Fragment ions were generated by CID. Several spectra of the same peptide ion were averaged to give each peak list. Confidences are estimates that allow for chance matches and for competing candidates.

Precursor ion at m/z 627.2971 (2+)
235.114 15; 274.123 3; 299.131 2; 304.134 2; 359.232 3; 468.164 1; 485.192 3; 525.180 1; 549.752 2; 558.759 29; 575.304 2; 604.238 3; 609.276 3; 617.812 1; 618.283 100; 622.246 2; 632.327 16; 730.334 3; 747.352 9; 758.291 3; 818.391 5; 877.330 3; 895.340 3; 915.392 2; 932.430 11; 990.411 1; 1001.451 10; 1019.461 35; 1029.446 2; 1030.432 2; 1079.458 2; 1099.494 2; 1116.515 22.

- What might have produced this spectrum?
  * HPSNADGSELAR (99%)

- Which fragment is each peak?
  235.114 (b2) | 299.131 (internal PSN) | 304.134 (b3-H2O) | 359.232 (y3) | 485.192 (internal PSNAD) | 549.752 (y11-H2O²⁺) | 558.759 (y11²⁺) | 575.304 (y5) | 604.238 (b6-H2O) | 618.283 (parent-H2O²⁺) | 622.246 (b6) | 632.327 (y6) | 730.334 (y7-NH3) | 747.352 (y7) | 818.391 (y8) | 877.330 (b9-H2O) | 895.340 (b9) | 932.430 (y9) | 990.411 (b10-H2O) | 1001.451 (y10-H2O) | 1019.461 (y10) | 1079.458 (b11) | 1099.494 (y11-NH3) | 1116.515 (y11)

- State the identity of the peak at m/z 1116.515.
  Ion: y11. m/z: 1116.515. Corresponds to the last 11 residues (PSNADGSELAR), charge 1+.

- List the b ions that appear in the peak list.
  b2, b6, b9 and b11.

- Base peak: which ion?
  The signal at m/z 618.283 corresponds to parent-H2O²⁺, namely the whole peptide after loss of water.